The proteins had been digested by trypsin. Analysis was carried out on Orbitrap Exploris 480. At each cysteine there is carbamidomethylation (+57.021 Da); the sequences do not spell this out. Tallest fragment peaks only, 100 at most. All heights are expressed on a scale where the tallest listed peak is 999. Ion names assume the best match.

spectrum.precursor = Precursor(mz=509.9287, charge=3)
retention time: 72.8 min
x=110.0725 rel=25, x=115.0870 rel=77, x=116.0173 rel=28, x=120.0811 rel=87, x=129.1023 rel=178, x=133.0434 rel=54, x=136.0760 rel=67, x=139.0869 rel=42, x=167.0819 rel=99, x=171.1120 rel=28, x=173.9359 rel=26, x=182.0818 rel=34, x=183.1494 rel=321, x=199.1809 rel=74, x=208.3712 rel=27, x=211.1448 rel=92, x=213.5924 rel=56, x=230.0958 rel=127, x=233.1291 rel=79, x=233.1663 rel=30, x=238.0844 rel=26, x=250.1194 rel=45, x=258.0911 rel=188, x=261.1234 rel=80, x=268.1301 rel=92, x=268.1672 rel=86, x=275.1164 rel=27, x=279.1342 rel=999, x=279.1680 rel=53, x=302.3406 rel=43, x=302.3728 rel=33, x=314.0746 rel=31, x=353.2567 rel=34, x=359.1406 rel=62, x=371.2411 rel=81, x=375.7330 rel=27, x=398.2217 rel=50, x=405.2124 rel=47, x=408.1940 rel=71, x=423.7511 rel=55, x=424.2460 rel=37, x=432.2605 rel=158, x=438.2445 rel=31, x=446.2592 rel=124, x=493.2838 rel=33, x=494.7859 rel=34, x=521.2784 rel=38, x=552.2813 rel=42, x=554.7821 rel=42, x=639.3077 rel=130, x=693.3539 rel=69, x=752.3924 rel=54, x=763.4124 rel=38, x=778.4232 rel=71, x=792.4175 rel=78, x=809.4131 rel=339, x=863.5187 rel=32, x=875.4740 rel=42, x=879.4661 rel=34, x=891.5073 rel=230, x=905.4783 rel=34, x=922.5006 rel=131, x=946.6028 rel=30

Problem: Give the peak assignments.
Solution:
- 120.0811: imm. F
- 133.0434: imm. C(cam)
- 136.0760: imm. Y
- 182.0818: y1
- 261.1234: y2-H2O
- 279.1342: y2
- 359.1406: internal PCT
- 371.2411: b4
- 408.1940: internal PYF
- 446.2592: b8^2+
- 494.7859: b9^2+
- 521.2784: internal PYFI
- 778.4232: b7
- 863.5187: a8
- 891.5073: b8

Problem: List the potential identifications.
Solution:
1. KGGKPYFIPCTPY - 0.99

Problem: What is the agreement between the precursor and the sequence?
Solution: A theoretical m/z of 509.9270 puts the error at +3.3 ppm.